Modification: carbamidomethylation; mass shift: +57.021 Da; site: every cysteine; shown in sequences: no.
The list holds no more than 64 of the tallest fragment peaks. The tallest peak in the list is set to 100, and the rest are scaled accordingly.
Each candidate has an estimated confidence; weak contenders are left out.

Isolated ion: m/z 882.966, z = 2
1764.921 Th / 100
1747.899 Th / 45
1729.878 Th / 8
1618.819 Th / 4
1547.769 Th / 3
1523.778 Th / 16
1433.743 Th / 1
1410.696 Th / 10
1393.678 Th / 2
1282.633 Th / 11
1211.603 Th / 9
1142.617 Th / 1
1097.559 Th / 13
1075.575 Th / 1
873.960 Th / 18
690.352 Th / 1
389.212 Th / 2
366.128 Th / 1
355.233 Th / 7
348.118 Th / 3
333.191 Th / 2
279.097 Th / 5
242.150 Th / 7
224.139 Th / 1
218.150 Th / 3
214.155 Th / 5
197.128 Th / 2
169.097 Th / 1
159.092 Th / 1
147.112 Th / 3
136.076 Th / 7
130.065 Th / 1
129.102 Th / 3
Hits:
1) QLLQANPILESFGNAK plus a sodium ion in place of a proton (+21.982 Da), site not determined [90%]
Source protein: Myosin-10 (MYH10, P35580) | Organism: Homo sapiens | Observed mass: 1763.917 Da
Peak assignments:
1764.921 Th / 100 <precursor>
1747.899 Th / 45 <?>
1729.878 Th / 8 <?>
1618.819 Th / 4 <b(15)>
1547.769 Th / 3 <b(14)>
1523.778 Th / 16 <y(14)>
1433.743 Th / 1 <b(13)>
1410.696 Th / 10 <y(13)>
1393.678 Th / 2 <y(13)-NH3>
1282.633 Th / 11 <y(12)>
1211.603 Th / 9 <y(11)>
1142.617 Th / 1 <b(10)>
1097.559 Th / 13 <y(10)>
1075.575 Th / 1 <?>
873.960 Th / 18 <precursor-H2O++>
690.352 Th / 1 <?>
389.212 Th / 2 <y(4)>
366.128 Th / 1 <?>
355.233 Th / 7 <b(3)>
348.118 Th / 3 <?>
333.191 Th / 2 <?>
279.097 Th / 5 <?>
242.150 Th / 7 <b(2)>
224.139 Th / 1 <b(2)-H2O>
218.150 Th / 3 <y(2)>
214.155 Th / 5 <a(2)>
197.128 Th / 2 <?>
169.097 Th / 1 <?>
159.092 Th / 1 <?>
147.112 Th / 3 <y(1)>
136.076 Th / 7 <?>
130.065 Th / 1 <?>
129.102 Th / 3 <y(1)-H2O>

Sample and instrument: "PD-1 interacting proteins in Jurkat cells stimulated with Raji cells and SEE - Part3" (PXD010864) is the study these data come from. The sample was sourced from Homo sapiens. Experimental condition: strain: Jurkat T cells with Raji B cells; material: cell lysate; extract: Strep-Tactin affinity purification of PD-1 complexes. For digestion, trypsin was used. Analysis was carried out on Orbitrap Fusion Lumos. Charge deconvolution was applied to those fragments whose charge was readable.